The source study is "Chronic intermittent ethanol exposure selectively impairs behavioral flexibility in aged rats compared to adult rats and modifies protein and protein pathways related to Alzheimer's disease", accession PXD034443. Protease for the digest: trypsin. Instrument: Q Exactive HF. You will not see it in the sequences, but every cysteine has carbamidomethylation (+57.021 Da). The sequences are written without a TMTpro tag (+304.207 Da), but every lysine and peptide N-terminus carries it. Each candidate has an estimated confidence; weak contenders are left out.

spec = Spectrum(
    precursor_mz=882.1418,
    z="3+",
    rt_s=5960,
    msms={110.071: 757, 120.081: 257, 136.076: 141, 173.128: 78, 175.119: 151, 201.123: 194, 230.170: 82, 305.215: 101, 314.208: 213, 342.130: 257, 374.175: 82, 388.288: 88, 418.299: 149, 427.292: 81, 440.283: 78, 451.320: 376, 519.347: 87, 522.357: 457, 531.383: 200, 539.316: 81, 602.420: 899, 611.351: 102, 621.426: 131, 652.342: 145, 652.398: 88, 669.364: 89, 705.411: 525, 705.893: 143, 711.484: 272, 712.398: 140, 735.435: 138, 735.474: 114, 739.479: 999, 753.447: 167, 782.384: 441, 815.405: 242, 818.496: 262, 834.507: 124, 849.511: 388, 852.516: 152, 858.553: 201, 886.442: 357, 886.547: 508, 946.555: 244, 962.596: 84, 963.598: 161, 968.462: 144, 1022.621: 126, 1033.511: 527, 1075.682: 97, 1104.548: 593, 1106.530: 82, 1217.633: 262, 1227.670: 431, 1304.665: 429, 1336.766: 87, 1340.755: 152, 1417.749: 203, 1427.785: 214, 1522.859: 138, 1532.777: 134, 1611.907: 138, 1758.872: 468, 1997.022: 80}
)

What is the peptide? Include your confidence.
* ILAHFPEDLSLAFAYGSAVYR 0.99

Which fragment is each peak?
- 175.12: y1
- 652.34: y6
- 815.41: y7
- 886.44: y8
- 1033.51: y9
- 1104.55: y10
- 1217.63: y11
- 1304.67: y12
- 1417.75: y13
- 1532.78: y14
- 1758.87: y16
- 418.30: b1
- 531.38: b2
- 602.42: b3
- 739.48: b4
- 886.55: b5
- 1227.67: b8
- 1340.76: b9
- 1427.79: b10
- 1611.91: b12
- 1522.86: b11-H2O
- 711.48: a4
- 858.55: a5
- 173.13: internal LS-CO
- 201.12: internal LS
- 314.21: internal LSL
- 342.13: internal PED
- 110.07: Imm-H
- 120.08: Imm-F
- 136.08: Imm-Y
- 305.22: intact tag